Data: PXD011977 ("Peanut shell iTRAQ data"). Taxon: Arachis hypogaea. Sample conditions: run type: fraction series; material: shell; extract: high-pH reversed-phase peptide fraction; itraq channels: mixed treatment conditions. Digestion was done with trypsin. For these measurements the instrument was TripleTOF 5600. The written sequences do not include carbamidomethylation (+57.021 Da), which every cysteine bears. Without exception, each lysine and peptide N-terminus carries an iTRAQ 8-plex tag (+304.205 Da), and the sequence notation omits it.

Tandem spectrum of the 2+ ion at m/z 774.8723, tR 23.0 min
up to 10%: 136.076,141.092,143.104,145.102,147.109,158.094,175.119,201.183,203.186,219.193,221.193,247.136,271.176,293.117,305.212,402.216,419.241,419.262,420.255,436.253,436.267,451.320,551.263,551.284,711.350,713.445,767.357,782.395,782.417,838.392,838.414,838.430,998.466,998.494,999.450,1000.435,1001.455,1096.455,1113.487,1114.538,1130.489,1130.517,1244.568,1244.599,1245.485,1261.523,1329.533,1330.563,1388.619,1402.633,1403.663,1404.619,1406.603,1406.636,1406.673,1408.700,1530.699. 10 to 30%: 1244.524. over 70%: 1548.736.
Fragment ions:
136.076: imm. Y
158.094: y(1)-NH3
175.119: y(1)
271.176: y(2)-NH3
305.212: tag ion
402.216: y(3)-NH3
419.241: y(3)
436.253: b(1)
551.284: b(2)
711.350: y(5)
767.357: b(4)
782.395: y(6)
838.392: b(5)
998.466: y(8)
1001.455: b(6)
1096.455: y(9)-NH3
1113.487: y(9)
1130.489: b(7)
1261.523: b(8)
1548.736: parent
Match: MDSEAYEMLR
Confidence: firm
Also possible: none
Elemental formula: C58[13C]7H105N16[15N]O22S2
Theoretical neutral mass: 1547.7267 Da
Error: +2.2 ppm
Explained intensity: 64%
Bond coverage: 8 of 9
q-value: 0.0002
Observed mass: 1547.730 Da
Residues the ladder does not order: S3-E4